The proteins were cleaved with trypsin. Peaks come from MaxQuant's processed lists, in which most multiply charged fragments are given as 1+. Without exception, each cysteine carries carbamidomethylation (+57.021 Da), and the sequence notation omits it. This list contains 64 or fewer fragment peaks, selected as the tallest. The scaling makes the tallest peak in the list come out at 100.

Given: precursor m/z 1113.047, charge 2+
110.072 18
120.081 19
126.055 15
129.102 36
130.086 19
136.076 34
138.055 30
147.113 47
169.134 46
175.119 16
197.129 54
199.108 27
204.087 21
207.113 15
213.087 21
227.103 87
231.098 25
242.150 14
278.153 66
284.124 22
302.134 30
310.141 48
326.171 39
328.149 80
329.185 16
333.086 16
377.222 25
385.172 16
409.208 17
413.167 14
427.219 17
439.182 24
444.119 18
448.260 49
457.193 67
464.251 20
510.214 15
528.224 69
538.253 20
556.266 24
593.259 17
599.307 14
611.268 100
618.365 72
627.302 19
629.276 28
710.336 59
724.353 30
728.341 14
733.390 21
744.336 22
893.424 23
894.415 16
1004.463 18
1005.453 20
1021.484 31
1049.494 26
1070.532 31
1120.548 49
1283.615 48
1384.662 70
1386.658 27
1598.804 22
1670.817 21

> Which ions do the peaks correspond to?
227.103 int PE; 328.149 int PET; 618.365 y6; 1384.662 y12; 457.193 int PETE; 278.153 y2; 710.336 b7-H2O; 197.129 b2; 448.260 y4; 1120.548 y10; 1283.615 y11; 310.141 int PET-H2O; 147.113 y1; 169.134 a2; 326.171 b3; 129.102 y1-H2O; 136.076 Imm-Y; 1021.484 y9; 302.134 int TEA; 629.276 int PETEAT; 199.108 int PE-CO; 377.222 y3; 231.098 int ET; 556.266 b5; 893.424 y8; 1598.804 y14; 284.124 int TEA-H2O; 733.390 y7; 213.087 int ET-H2O; 538.253 b5-H2O; 130.086 y1-NH3; 627.302 b6; 1004.463 y9-NH3; 427.219 b4; 409.208 b4-H2O; 333.086 int CDG; 242.150 int GLA; 599.307 a6; 728.341 b7

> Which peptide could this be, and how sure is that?
VPETEATITYVQCDGLAVMK [99%]

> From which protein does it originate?
Eukaryotic translation initiation factor 3 subunit H (LOC126911027, A0A2H1UZY3, Spodoptera frugiperda), residues 11 to 30.

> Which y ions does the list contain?
y1, y2, y3, y4, y6, y7, y8, y9, y10, y11, y12 and y14.

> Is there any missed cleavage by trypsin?
Missed sites: 0.